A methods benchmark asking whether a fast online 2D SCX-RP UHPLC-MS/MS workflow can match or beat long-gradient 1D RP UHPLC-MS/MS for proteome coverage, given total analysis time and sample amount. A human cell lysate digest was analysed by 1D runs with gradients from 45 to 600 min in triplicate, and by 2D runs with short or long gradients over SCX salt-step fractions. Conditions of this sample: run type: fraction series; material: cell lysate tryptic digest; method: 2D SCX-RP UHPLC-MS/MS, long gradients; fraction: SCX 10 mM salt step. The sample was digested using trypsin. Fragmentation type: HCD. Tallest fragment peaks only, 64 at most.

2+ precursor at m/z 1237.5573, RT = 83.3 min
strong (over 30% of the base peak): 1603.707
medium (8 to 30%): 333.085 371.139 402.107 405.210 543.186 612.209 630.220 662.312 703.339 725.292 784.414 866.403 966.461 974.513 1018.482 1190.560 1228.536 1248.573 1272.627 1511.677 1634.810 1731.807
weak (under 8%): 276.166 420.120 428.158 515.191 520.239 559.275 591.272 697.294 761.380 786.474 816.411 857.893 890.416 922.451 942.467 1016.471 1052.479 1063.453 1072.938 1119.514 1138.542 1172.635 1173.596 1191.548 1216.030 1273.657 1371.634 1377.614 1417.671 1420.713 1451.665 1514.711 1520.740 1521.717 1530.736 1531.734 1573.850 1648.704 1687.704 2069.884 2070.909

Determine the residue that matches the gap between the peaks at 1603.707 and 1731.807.
The step is 128.100; lysine (K) has residue mass 128.095 and matches it.

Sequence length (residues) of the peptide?
It has 22 residues.

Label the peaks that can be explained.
{"y2": 276.166, "y3": 405.210, "y4": 520.239, "y5": 591.272, "y6": 662.312, "y7": 761.380, "y8": 890.416, "y9": 1018.482, "y11": 1248.573, "y12": 1377.614, "y14": 1603.707, "y15": 1731.807, "y15++": 866.403, "y17++": 966.461, "y19++": 1052.479, "b3": 371.139, "b4": 428.158, "b5": 543.186, "b6": 630.220, "b19": 2069.884, "y15-NH3++": 857.893, "b6-H2O": 612.209, "b7-H2O": 725.292, "a5": 515.191, "precursor-H2O++": 1228.536, "internal-C[Carbamidomethyl]GD": 333.085, "internal-C[Carbamidomethyl]GDS": 420.120}

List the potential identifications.
  [Gln->pyro-Glu]-QVC[Carbamidomethyl]GDSIKPEETEQEVAADETR, 99%

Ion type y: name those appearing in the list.
y2, y3, y4, y5, y6, y7, y8, y9, y11, y12, y14, y15, y17 and y19.